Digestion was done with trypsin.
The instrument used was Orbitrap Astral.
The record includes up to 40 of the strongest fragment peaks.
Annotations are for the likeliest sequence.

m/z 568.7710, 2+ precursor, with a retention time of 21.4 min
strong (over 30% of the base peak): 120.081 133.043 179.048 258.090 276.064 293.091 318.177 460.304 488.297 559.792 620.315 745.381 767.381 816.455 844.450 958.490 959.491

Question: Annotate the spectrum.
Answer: y1 179.048; y2 293.091; b4 488.297; b6 745.381; b7 844.450; b8 958.490; y2-NH3 276.064; a4 460.304; a7 816.455; int PC(cam) 258.090; immonium F 120.081; immonium C(cam) 133.043

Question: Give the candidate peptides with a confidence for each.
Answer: FRALPC(cam)VNC(cam), 99%

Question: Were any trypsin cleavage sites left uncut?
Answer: Missed sites: 1, after R2.